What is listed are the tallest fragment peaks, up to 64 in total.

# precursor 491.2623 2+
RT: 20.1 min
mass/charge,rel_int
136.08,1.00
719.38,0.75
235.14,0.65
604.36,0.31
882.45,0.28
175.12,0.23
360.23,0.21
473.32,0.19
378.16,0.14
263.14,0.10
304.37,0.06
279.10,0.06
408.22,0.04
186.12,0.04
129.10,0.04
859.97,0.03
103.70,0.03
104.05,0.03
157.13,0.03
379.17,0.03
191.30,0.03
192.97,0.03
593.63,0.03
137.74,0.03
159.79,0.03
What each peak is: 175.12 -> y1 +R, 360.23 -> y3 +GK, 473.32 -> y4 +I, 604.36 -> y5 +M, 719.38 -> y6 +D, 882.45 -> y7 +Y, 263.14 -> b2 +VY, 378.16 -> b3 +D, 235.14 -> a2, 186.12 -> internal-GK, 279.10 -> internal-YD, 104.05 -> M immonium, 136.08 -> Y immonium
Sequence: VYDMIGKR (prob. 99%)
Modified residues: none; Theoretical neutral mass: 980.5113 Da; Precursor mass error: -1.3 ppm; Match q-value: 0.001

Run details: Derived from Prorocentrum donghaiense. Sample details: material: cells (field phytoplankton); setting: coastal sea, dinoflagellate bloom area; extract: tryptic peptides, high-pH reversed-phase fraction. Protease used: trypsin. The fragmentation method was HCD, and the measurements were made on Q Exactive HF.